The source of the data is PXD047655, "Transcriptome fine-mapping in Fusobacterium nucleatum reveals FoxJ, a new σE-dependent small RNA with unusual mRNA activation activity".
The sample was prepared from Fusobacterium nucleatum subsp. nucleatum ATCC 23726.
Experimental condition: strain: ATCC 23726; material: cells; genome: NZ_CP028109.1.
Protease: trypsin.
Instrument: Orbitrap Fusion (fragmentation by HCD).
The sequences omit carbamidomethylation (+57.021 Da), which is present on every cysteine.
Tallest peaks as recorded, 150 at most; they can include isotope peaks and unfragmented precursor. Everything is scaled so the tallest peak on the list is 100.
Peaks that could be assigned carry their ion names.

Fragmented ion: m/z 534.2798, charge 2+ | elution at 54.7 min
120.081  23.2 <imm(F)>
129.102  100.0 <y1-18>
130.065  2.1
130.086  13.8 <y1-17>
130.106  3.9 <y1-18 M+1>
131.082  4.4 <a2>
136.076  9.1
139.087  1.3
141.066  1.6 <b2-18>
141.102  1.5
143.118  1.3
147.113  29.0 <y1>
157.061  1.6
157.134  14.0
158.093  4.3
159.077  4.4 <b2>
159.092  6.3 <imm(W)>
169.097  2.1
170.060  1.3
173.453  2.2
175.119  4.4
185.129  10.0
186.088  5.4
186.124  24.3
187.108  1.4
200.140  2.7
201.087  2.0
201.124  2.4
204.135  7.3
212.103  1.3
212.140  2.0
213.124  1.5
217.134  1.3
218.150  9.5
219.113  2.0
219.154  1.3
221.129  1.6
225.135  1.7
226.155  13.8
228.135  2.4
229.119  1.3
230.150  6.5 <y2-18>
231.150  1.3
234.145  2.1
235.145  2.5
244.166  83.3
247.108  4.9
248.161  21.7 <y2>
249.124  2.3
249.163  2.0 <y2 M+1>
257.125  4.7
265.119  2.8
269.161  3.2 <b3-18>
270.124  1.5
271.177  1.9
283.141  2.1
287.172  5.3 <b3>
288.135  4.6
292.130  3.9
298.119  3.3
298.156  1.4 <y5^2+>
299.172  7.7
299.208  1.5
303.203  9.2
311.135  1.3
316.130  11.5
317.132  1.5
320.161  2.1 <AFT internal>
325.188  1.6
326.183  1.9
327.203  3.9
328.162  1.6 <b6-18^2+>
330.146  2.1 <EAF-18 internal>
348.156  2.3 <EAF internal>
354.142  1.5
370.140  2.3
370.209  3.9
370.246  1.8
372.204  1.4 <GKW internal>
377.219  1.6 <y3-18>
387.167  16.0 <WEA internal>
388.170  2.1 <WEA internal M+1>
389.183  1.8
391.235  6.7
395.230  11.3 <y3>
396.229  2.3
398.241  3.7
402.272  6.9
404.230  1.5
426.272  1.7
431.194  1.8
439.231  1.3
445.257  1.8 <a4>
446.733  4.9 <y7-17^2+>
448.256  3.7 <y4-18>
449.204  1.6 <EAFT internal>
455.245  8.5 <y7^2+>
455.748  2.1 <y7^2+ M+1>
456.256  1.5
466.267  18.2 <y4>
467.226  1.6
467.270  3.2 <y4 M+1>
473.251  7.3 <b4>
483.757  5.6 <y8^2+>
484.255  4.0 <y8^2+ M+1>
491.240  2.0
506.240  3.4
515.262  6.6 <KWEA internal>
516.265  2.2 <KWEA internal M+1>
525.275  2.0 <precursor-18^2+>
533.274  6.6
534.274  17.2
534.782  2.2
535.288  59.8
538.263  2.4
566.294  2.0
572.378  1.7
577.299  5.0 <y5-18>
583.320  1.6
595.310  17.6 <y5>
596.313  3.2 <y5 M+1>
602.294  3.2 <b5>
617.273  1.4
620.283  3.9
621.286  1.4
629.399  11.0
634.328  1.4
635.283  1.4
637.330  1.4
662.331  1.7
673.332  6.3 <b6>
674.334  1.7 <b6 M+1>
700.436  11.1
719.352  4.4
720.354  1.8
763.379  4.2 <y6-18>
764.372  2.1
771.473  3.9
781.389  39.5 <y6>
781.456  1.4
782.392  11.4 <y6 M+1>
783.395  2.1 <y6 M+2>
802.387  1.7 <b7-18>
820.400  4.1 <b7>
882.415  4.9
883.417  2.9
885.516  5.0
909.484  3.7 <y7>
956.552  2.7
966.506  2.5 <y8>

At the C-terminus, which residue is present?
It is lysine (K).

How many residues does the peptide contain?
Length: 9 residues.

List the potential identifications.
TGKWEAFTK
Estimated confidence: 0.99

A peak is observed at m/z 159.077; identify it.
The peak at m/z 159.077 belongs to b2, i.e. the first 2 residues (TG), charge 1+.

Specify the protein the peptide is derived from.
Uncharacterized protein (HMPREF0397_0082, D5RA47), residues 149 to 157.